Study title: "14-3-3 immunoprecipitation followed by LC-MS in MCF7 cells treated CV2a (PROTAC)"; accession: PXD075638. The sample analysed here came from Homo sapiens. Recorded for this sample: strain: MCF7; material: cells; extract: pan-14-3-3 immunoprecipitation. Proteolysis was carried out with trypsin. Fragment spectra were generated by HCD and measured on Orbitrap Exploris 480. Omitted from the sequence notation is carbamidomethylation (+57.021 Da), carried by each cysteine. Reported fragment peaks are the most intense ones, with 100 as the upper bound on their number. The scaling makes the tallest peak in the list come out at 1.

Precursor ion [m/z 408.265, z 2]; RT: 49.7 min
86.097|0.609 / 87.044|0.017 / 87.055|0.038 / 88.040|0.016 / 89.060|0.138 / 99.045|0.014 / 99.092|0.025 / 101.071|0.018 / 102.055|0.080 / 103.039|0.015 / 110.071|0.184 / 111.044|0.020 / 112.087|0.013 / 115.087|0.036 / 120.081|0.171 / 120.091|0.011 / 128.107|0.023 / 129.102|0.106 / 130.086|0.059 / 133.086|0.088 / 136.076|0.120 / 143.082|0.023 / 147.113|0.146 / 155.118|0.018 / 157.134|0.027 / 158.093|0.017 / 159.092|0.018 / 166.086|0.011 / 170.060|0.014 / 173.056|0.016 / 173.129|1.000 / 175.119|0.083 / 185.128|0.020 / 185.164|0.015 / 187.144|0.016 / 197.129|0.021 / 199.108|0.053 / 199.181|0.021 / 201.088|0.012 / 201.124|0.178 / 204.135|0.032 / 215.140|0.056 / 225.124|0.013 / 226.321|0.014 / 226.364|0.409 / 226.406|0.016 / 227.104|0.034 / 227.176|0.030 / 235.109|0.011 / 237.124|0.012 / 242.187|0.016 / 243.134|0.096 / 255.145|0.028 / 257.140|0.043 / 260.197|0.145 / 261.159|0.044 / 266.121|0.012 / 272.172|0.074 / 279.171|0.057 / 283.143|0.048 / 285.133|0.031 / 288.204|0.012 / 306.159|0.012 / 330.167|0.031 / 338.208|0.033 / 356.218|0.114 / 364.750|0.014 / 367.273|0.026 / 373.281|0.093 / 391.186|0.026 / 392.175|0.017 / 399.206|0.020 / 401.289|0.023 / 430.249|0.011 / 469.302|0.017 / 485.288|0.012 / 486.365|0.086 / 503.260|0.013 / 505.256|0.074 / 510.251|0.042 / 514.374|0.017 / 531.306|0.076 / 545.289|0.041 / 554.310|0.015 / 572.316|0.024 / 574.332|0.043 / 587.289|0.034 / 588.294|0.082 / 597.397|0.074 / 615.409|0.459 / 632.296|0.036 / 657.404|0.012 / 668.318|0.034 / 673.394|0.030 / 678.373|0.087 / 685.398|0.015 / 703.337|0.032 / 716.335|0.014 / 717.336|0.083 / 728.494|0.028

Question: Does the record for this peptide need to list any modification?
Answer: Nope.

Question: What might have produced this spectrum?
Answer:
1) SLEILLK - confident

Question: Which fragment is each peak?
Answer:
86.097  imm L/I
102.055  imm E
129.102  y(1)-H2O
130.086  y(1)-NH3
147.113  y(1)
173.129  a(2)
199.181  internal IL-CO
201.124  b(2)
215.140  internal LE-CO
225.124  internal LE-H2O
227.176  internal IL
242.187  y(2)-H2O
243.134  internal LE
260.197  y(2)
330.167  b(3)
338.208  internal LEI-H2O
356.218  internal LEI
364.750  y(6)²⁺
373.281  y(3)
469.302  internal LEIL
486.365  y(4)
597.397  y(5)-H2O
615.409  y(5)
728.494  y(6)

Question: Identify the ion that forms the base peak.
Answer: Ion a(2) is the peak at m/z 173.129: the first 2 residues (SL), charge 1+, minus CO.

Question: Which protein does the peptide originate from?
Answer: TBC1 domain family member 7 (TBC1D7, Q9P0N9), residues 27 to 33 (not unique: other genes encoding it, 1).